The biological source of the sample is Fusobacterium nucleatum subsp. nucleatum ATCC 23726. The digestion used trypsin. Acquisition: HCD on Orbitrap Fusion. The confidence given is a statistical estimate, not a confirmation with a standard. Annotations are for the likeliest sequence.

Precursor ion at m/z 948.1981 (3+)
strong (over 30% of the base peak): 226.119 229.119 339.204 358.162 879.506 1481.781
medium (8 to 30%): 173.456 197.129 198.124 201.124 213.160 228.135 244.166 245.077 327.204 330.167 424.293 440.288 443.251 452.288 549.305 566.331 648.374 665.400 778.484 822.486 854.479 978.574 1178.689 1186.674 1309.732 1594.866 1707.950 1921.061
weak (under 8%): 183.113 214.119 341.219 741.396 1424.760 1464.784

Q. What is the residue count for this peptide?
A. The peptide is 26 residues long.

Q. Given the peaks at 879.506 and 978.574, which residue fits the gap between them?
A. The peaks are 99.068 apart, matching valine (V) with residue mass 99.068.

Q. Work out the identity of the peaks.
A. 197.13 is internal-VP | 198.12 is internal-PQ-CO | 201.12 is a2 | 213.16 is internal-VL | 214.12 is internal-NV | 226.12 is internal-PQ | 228.14 is internal-IN | 229.12 is b2 | 244.17 is y2 | 245.08 is internal-DE | 327.20 is internal-INV | 330.17 is a3 | 339.20 is internal-IPQ | 341.22 is internal-LIN | 358.16 is b3 | 440.29 is internal-LINV | 452.29 is internal-IPQL | 566.33 is internal-PQLIN | 665.40 is internal-PQLINV | 741.40 is y14²⁺ | 822.49 is y7 | 854.48 is y16²⁺ | 879.51 is y8 | 978.57 is y9 | 1178.69 is y11 | 1186.67 is y22²⁺ | 1309.73 is y12 | 1424.76 is y13 | 1481.78 is y14 | 1594.87 is y15 | 1707.95 is y16 | 1921.06 is y18

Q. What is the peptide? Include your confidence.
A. LDEIPQLINVLIGDMSLVGPRPEVPK
P(correct): 0.98